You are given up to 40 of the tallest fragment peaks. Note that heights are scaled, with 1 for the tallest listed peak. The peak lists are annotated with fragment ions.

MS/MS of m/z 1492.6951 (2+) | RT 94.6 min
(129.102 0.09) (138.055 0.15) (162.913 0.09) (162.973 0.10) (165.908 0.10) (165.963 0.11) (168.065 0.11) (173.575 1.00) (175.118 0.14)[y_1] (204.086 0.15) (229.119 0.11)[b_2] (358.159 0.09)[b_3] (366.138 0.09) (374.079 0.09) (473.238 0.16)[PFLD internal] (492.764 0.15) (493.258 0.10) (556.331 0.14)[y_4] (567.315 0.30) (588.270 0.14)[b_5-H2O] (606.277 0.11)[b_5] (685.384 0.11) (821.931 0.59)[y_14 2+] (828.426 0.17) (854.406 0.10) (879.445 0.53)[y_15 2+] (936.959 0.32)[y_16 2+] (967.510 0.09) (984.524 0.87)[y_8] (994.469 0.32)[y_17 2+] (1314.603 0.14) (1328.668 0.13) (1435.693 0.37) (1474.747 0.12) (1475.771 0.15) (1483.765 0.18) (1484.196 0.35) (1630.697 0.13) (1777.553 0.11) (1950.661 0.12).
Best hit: DLEFTIYDDDDVSPFLDGLEERPQR, 0.90
Elemental formula: C131H194N32O48 | Calculated monoisotopic mass: 2983.3723 Da | Share of listed intensity explained: 42% | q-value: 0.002 | Protein match: Proteasome subunit alpha type-1 (Psma1, Q9R1P4) | Location: 218-242 | Observed mass: 2983.376 Da | Residues the ladder does not order: D1-L2, F4-T5, I6-D8, V12-D17, G18-E21, R22-Q24

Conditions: The biological material was derived from Mus musculus. Recorded for this sample: material: lacrimal gland; strain: BALB/c; health: healthy control; time: 38 weeks of age; extract: urea lysate, S-Trap tryptic digest. The proteins underwent trypsin digestion. Setup: Orbitrap Fusion ETD, HCD.